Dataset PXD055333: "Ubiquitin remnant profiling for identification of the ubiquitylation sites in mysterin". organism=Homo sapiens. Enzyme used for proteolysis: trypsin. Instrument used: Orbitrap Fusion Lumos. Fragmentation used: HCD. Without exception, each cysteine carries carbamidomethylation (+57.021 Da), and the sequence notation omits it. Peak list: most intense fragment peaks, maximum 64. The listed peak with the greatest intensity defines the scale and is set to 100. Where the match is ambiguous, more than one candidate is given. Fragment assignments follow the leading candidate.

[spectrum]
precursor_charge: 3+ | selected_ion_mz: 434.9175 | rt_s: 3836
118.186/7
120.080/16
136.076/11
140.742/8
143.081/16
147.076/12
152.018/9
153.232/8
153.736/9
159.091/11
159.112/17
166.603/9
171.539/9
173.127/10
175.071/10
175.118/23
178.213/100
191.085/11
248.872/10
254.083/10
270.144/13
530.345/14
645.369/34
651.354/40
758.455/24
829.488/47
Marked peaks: 175.118 y1+ +R; 530.345 y3+ +K[+114.0429]L; 645.369 y4+ +D; 758.455 y5+ +L; 829.488 y6+ +A; 175.071 b2+ +SS; 270.144 b3-H2O+; 147.076 a2+
ID: SSLSVALDK[+114.0429]LR (very strong)
Modified residues: a diglycine remnant of ubiquitin on K9
Backbone bonds with an ion: 6 of 10
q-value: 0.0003
From protein: E3 ubiquitin-protein ligase MIB2 (MIB2, Q96AX9)
Protein positions: 414-424
Species: Homo sapiens
Observed mass: 1301.731 Da